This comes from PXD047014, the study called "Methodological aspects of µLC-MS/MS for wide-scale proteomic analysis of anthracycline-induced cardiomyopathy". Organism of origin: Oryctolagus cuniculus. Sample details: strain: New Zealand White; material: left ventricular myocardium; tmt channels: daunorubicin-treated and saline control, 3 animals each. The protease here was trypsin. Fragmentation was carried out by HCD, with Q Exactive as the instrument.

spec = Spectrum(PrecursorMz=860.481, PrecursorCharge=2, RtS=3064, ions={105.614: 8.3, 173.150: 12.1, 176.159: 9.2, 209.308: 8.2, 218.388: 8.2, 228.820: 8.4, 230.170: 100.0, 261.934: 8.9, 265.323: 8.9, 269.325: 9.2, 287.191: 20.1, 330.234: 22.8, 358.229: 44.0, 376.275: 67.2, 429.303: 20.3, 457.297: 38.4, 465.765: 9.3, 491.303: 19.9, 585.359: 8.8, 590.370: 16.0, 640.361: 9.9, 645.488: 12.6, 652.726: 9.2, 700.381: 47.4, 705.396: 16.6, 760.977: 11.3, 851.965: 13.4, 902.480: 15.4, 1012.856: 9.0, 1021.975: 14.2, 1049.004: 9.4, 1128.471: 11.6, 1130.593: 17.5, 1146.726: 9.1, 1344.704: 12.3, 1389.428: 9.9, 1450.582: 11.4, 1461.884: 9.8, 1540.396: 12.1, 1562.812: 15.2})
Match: [+229.1629]-GAVQDTTLDVDK[+229.1629] - 0.99
Mods: a TMT 6/10/11-plex tag on the N-terminus and a TMT 6/10/11-plex tag on K12 | Formula: C68[13C]8H128N16[15N]2O26 | Calculated mass: 1718.9456 Da | Bonds covered: 10 of 11 | Organism: Oryctolagus cuniculus | Order taken from the database: none
Ions assigned: whole tag = 230.170; b(1) = 287.191; a(2) = 330.234; b(2) = 358.229; y(1) = 376.275; a(3) = 429.303; b(3) = 457.297; y(2) = 491.303; b(4) = 585.359; y(3) = 590.370; b(5) = 700.381; y(4) = 705.396; parent-NH3^2 = 851.965; b(7) = 902.480; b(9) = 1130.593